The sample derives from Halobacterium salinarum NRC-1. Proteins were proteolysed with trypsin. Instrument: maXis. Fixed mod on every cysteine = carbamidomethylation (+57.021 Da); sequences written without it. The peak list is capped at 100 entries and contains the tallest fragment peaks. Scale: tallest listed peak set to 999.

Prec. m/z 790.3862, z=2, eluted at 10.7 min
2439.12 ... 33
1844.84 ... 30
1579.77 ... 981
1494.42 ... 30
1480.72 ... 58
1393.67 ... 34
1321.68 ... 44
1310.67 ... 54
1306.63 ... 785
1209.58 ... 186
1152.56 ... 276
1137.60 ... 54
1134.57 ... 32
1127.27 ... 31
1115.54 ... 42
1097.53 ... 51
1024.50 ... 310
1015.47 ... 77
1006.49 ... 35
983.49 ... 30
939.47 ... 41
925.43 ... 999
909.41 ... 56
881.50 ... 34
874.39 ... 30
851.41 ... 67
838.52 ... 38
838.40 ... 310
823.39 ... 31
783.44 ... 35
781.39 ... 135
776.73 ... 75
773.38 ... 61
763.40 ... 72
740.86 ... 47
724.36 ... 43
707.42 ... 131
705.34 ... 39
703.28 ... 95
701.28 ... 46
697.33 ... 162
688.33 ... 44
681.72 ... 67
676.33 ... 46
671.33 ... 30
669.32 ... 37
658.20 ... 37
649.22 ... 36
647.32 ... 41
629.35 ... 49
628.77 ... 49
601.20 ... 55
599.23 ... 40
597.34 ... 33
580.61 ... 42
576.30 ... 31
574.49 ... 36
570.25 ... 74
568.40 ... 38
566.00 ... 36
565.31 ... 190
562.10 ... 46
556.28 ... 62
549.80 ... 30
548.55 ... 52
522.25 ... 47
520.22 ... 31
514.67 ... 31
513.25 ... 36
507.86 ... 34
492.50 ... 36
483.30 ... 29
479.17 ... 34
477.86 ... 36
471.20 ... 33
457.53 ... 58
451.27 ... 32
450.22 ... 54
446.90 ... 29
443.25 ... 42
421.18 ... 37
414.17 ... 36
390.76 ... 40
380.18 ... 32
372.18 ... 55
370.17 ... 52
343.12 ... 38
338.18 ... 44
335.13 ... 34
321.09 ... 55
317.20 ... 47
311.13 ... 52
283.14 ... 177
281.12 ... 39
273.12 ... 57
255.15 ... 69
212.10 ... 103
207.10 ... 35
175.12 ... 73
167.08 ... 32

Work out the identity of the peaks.
175.12 y1
283.14 internal PGGA
338.18 y2
556.28 b7
565.31 y4
676.33 y5-H2O
688.33 y14-H2O²⁺
697.33 y14²⁺
724.36 b9-H2O
740.86 y15²⁺
781.39 y6
838.40 y7
925.43 y8
1006.49 y9-H2O
1015.47 b12
1024.50 y9
1134.57 y11-H2O
1152.56 y11
1209.58 y12
1306.63 y13
1393.67 y14
1480.72 y15
1579.77 parent

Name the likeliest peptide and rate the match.
VSSPGGAVSGSEVQYR (0.99)

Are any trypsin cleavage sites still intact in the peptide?
Missed sites: 0.

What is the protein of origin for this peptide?
Proteinase IV homolog (edp, Q9HRN3), residues 83 to 98.

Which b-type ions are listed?
b7 and b12.